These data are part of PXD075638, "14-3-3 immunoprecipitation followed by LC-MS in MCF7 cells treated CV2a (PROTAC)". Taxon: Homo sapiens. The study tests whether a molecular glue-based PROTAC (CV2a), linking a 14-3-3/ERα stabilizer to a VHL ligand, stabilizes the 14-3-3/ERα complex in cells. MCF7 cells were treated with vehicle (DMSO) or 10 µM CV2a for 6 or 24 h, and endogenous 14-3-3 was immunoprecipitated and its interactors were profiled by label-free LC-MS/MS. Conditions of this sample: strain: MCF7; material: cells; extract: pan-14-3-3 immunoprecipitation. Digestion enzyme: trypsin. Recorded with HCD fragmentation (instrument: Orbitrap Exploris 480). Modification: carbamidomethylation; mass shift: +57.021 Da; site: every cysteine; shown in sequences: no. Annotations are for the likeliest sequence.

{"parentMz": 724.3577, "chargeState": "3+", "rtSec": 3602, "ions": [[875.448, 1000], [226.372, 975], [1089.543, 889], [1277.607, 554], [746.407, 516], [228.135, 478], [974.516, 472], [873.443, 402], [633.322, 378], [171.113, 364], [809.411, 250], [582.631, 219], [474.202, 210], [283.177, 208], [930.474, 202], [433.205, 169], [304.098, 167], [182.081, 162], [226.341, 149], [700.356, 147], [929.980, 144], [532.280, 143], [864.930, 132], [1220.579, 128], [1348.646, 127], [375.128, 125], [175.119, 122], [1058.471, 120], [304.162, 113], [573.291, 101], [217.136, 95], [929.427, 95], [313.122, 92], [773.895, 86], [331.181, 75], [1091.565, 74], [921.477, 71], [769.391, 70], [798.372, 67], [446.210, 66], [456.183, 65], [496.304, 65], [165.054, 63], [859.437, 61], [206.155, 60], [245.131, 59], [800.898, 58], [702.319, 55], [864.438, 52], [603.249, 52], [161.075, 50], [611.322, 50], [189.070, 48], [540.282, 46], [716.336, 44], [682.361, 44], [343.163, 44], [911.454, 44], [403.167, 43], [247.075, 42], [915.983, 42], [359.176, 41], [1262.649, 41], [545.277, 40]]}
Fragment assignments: 182.081 (y1), 313.122 (y2), 798.372 (b7), 911.454 (b8), 1262.649 (b11), 700.356 (b12 2+), 773.895 (b13 2+), 809.411 (b14 2+), 873.443 (b15 2+), 929.980 (b16 2+), 800.898 (b14-NH3 2+), 864.438 (b15-H2O 2+), 864.930 (b15-NH3 2+), 921.477 (b16-NH3 2+)
Peptide: QRPSAEELLTHHFAQLMY
Confidence: probable, 90%
Precursor mass error: -5.4 ppm
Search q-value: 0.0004
Species: Homo sapiens
Observed mass: 2170.051 Da
Stretches of unproven order: Q1-E7, L9-H11
Likely also present: VAGMDVELTVEER (2+, m/z 724.36): 171.113 (b2), 175.119 (y1), 228.135 (b3), 304.162 (y2), 359.176 (b4), 433.205 (y3), 474.202 (b5), 633.322 (y5), 746.407 (y6), 875.448 (y7), 974.516 (y8), 1089.543 (y9), 1220.579 (y10), 1277.607 (y11), 1348.646 (y12)